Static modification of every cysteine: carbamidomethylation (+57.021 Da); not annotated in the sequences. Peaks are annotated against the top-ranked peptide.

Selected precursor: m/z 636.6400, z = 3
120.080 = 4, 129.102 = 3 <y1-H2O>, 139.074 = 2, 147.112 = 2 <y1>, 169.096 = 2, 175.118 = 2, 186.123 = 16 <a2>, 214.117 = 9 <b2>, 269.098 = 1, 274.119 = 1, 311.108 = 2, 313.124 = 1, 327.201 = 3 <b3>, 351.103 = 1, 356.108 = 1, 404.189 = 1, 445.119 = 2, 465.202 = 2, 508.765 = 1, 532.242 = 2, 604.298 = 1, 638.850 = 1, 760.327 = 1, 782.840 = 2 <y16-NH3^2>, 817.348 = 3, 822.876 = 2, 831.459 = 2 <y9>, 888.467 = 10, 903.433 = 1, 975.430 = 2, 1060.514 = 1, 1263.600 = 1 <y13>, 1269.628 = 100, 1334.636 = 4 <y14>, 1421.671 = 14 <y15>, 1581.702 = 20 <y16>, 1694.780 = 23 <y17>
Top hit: NVLCSACSGQGGKSGAVQK (confidence 0.90)
Mods: only the fixed ones | Molecular formula: C75H130N26O28S2 | Matched intensity: 40% | Bond coverage: 7 of 18 | Order taken from the database: N1-V2, C7-Q10, G11-Q18

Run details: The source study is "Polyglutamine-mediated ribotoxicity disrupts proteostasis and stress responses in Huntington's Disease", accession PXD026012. Species in the dataset: Homo sapiens and Mus musculus. The sample: method: HCD, Orbitrap MS/MS peak list (MaxQuant). The digestion used trypsin. The software merged each recognised isotope cluster into one peak at charge 1.